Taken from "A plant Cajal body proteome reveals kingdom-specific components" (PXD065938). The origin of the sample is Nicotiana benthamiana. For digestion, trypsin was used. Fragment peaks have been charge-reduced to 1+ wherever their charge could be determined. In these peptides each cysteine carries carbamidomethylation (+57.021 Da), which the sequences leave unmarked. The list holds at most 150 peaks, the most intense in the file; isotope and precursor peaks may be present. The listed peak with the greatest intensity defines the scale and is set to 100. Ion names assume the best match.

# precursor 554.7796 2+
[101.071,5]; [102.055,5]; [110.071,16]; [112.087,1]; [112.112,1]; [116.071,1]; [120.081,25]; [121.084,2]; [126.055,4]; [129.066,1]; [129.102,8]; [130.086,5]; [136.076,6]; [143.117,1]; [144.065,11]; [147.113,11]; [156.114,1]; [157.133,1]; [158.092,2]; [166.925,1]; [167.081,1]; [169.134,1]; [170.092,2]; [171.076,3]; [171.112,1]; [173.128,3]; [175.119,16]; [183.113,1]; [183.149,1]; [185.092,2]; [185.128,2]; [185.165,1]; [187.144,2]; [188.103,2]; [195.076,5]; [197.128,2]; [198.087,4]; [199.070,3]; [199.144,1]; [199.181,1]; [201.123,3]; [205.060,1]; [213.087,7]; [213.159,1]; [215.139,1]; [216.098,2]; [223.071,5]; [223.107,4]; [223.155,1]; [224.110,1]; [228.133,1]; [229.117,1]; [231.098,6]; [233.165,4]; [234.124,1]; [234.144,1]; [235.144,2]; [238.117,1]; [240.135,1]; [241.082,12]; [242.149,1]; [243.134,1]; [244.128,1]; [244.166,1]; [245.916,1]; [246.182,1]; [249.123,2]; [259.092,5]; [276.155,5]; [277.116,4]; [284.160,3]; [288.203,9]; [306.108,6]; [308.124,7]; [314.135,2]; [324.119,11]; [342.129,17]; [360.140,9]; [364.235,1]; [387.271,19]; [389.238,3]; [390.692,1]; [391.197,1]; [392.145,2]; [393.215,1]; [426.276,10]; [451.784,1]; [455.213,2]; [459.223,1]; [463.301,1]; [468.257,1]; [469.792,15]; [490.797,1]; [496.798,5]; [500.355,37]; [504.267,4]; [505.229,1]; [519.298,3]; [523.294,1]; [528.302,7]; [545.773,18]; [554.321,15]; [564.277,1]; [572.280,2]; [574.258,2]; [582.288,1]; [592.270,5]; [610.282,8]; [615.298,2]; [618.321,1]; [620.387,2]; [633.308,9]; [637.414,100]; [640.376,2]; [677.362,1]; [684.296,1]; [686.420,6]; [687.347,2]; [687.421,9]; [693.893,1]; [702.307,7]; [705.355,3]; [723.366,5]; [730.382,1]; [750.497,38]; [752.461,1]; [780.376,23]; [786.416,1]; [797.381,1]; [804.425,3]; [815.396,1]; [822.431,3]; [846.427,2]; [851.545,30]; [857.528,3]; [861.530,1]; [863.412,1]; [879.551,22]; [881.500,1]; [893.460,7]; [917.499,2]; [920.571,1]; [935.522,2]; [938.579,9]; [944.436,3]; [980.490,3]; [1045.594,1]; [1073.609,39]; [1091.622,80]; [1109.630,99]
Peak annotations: 147.11 = y1 +K, 276.16 = y2 +E, 389.24 = y3 +I, 504.27 = y4 +D, 633.31 = y5 +E, 780.38 = y6 +F, 390.69 = y6²⁺, 893.46 = y7 +I, 980.49 = y8 +S, 216.10 = b2 +QS, 129.10 = y1-H2O, 130.09 = y1-NH3, 615.30 = y5-H2O, 198.09 = b2-H2O, 199.07 = b2-NH3, 459.22 = b4-NH3, 702.31 = b6-H2O, 815.40 = b7-H2O, 944.44 = b8-H2O, 101.07 = a1, 188.10 = a2, 545.77 = p-H2O²⁺, 102.06 = immonium E, 120.08 = immonium F, 121.08 = immonium F M+1
ID: QSIFEDIEK (almost certain, 99%)
Modified residues: none; Elemental formula: C49H77N11O18; Monoisotopic mass: 1107.5448 Da; Explained intensity: 16%; Observed mass: 1107.545 Da; Stretches of unproven order: none